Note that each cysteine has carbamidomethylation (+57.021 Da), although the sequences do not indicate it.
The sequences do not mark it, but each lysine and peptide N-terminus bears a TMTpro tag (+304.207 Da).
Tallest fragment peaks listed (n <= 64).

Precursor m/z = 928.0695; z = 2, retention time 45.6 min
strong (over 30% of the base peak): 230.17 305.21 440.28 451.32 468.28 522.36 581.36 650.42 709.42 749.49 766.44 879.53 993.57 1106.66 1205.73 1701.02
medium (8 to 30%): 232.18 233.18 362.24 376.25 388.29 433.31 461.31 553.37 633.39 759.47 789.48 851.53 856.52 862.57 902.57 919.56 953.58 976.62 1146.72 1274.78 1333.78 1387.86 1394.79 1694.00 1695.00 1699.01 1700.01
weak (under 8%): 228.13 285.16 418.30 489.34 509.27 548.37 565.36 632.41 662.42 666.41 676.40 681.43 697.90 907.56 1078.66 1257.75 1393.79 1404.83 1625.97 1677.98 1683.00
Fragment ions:
ion	m/z
internal IN	228.13
internal GIN	285.16
cleaved tag	305.21
y1-H2O	433.31
a1	440.28
y1	451.32
b1	468.28
y2	522.36
a2	553.37
b2	581.36
y3-H2O	632.41
y3-NH3	633.39
y3	650.42
a3	681.43
b3	709.42
y4	749.49
b4	766.44
a5	851.53
y5	862.57
b5	879.53
prec-NH3++	919.56
y6	976.62
b6	993.57
a7	1078.66
b7	1106.66
y8	1146.72
b8	1205.73
y9-NH3	1257.75
y9	1274.78
b9	1333.78
y10	1387.86
b10	1404.83
Potential peptides:
  YIQGINLVQAK (prob. 0.99)
Modified residues: only the fixed ones
Formula: C73[13C]14H145N17[15N]4O22
Explained intensity: 70%
Bonds covered: 10 of 10
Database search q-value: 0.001
Source protein: Large ribosomal subunit protein bL12m (MRPL12, P52815)
Position in protein: 152-162
Observed mass: 1854.124 Da
Specificity: one end was not made by the enzyme
Residues whose order the peaks leave open: none

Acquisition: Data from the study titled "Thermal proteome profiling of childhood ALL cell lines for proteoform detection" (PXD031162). The sample comes from Homo sapiens. Experimental condition: material: cells; health: childhood B cell precursor acute lymphoblastic leukemia; extract: soluble protein after heat treatment; fraction: 56. The peptides result from digestion with trypsin. Spectra were recorded on Q Exactive HF using HCD fragmentation.